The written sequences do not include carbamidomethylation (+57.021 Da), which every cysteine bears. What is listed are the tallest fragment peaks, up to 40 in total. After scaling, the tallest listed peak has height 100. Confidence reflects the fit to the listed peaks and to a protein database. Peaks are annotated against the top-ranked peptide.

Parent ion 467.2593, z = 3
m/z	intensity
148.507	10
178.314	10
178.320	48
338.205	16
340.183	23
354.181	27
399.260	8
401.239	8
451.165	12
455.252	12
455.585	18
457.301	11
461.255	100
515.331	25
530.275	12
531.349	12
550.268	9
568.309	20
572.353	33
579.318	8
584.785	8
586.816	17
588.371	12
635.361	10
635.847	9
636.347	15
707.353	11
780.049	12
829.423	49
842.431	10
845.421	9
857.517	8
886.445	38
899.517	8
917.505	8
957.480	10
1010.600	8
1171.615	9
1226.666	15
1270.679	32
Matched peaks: 461.255 (p-H2O+++); 829.423 (c7); 886.445 (c8); 572.353 (z6); 1270.679 (c12); 354.181 (b6-H2O++); 515.331 (z5); 338.205 (y7++); 636.347 (c12++ isotope); 588.371 (y6); 531.349 (y5); 707.353 (b6-H2O); 957.480 (c9); 635.847 (c12++); 1171.615 (c11); 579.318 (y11++); 857.517 (z9); 1010.600 (y10)
Shortlist: {"EIM[+15.9949]HVVSGALTVK": "99%"}
Mods: oxidation on M3
Elemental formula: C61H106N16O19S
Calculated mass: 1398.7541 Da
Mass error: +1.4 ppm
Backbone bonds with an ion: 9 of 12
Stretches of unproven order: E1-I2, L10-T11

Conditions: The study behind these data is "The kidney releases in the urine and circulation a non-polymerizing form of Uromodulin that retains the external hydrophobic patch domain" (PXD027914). Sample conditions: organism: Homo sapiens; method: Orbitrap Fusion Lumos, trypsin digest, EThcD. Proteins were subjected to digestion with trypsin. Tandem mass spectra were obtained by EThcD.